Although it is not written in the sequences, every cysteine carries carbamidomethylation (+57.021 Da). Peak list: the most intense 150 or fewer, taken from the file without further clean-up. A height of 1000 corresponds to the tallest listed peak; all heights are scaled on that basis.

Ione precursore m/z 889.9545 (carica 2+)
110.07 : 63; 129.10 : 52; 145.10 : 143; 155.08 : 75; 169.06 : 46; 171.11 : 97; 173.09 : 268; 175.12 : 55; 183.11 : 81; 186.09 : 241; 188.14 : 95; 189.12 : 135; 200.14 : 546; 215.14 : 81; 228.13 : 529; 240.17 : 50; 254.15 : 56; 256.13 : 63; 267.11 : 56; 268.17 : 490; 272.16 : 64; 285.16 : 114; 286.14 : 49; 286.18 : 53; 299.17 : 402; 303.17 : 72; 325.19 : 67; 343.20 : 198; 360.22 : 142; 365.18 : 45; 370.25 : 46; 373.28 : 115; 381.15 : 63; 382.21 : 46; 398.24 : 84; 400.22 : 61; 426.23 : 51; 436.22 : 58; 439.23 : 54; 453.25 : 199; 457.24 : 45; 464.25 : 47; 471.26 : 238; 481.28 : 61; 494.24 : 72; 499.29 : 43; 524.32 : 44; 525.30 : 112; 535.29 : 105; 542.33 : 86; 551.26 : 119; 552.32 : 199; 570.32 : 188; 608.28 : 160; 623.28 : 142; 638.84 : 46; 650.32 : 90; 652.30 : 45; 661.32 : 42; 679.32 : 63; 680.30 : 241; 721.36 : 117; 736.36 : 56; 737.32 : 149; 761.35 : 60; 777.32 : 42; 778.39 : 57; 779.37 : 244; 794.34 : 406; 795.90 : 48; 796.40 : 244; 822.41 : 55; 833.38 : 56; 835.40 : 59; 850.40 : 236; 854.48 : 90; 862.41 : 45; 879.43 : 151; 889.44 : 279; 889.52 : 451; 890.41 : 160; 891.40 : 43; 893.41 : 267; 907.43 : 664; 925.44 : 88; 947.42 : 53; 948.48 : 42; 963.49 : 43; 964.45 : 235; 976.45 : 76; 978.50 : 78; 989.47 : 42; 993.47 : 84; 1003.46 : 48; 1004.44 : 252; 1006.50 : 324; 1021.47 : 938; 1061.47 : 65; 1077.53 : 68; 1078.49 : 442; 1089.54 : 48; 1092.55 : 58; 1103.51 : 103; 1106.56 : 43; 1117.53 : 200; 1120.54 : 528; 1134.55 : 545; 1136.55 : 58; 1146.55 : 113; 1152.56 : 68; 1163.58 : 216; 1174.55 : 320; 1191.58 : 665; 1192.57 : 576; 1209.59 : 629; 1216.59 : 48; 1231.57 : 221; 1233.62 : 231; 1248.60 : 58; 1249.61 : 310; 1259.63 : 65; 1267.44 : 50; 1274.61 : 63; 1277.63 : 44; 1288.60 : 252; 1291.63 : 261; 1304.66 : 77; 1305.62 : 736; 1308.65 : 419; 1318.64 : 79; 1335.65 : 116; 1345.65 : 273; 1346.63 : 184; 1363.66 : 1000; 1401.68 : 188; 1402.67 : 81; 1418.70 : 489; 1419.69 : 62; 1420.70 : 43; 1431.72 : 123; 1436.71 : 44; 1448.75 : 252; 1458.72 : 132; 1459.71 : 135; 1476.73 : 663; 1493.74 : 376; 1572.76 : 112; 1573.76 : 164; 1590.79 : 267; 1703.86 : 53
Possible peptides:
  ATIGQVGNLEHENINIG, probability 99%
Modifications: none; Calculated mass: 1777.8959 Da; Share of listed intensity explained: 48%; Bonds covered: 13 of 16; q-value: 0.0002; Observed mass: 1777.894 Da; Peptide ends: one end was not made by the enzyme; Order not fixed by the main ion series: A1-T2, N8-L9, H11-E12
Interpreted peaks: {"110.07": "imm. H", "145.10": "a2", "155.08": "b2-H2O", "171.11": "y2-H2O", "173.09": "b2", "186.09": "int(GQ)", "189.12": "y2", "200.14": "int(QV-CO)", "215.14": "int(TI)", "228.13": "int(QV)", "254.15": "int(TIG-H2O)", "267.11": "int(EH)", "268.17": "b3-H2O", "272.16": "int(TIG)", "285.16": "y3-H2O", "286.14": "y3-NH3", "286.18": "b3", "299.17": "int(IGQ)", "303.17": "y3", "325.19": "b4-H2O", "343.20": "b4", "381.15": "int(HEN)", "398.24": "y4-H2O", "400.22": "int(TIGQ)", "453.25": "b5-H2O", "471.26": "b5", "494.24": "int(NLEH)", "542.33": "a6", "552.32": "b6-H2O", "570.32": "b6", "778.39": "y7-H2O", "779.37": "y7-NH3", "795.90": "b15++", "796.40": "y7", "854.48": "b9", "907.43": "y8-H2O", "925.44": "y8", "1134.55": "y10-H2O", "1152.56": "y10", "1191.58": "y11-H2O", "1209.59": "y11", "1249.61": "b12", "1291.63": "y12-NH3", "1308.65": "y12", "1345.65": "b13-H2O", "1346.63": "b13-NH3", "1363.66": "b13", "1418.70": "y13-H2O", "1419.69": "y13-H2O M+1", "1420.70": "y13-H2O M+2", "1436.71": "y13", "1459.71": "b14-NH3", "1493.74": "y14", "1573.76": "b15-NH3", "1590.79": "b15", "1703.86": "b16"}

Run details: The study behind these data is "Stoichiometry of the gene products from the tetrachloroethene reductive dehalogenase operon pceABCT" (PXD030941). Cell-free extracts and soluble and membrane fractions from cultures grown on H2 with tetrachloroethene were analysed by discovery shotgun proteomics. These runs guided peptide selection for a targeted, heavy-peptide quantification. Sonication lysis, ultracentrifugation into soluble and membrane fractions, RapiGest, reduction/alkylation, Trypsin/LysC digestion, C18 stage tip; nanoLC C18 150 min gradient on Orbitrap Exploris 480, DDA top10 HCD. The enzyme used for digestion was trypsin. The data come from Orbitrap Exploris 480.